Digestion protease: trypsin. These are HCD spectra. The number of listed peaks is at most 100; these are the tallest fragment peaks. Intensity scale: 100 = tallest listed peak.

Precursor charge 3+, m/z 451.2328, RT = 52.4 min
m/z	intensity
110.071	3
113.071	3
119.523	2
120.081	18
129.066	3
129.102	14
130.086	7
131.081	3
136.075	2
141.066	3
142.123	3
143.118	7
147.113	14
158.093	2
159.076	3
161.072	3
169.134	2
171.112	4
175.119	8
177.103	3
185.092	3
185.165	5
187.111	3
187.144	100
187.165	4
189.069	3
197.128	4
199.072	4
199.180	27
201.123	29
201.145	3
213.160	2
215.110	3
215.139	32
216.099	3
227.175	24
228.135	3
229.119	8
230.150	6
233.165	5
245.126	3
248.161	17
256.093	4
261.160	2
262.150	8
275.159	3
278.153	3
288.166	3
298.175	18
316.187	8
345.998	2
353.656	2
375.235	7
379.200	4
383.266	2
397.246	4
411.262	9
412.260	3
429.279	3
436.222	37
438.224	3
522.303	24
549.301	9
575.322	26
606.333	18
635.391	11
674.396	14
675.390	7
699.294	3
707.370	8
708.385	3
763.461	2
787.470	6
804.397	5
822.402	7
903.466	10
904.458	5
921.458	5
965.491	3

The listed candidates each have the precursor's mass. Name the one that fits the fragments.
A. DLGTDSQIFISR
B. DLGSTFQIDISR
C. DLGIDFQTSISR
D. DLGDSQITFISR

Pick A, DLGTDSQIFISR. Matching b and y ions: 7 for A, 4 for B, 4 for C and 5 for D.

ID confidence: confident, 99%
Identified fragments:
175.119: y1
262.150: y2
375.235: y3
522.303: y4
635.391: y5
965.491: y8
229.119: b2
158.093: y1-NH3
245.126: y2-NH3
699.294: b7-H2O
201.123: a2
120.081: F immonium
Likely also present: TLTIVDTGIGMTK (3+, m/z 450.58): y1 147.113, b2 215.139, y2 248.161, b3 316.187, y3 379.200, y4 436.222, y8 822.402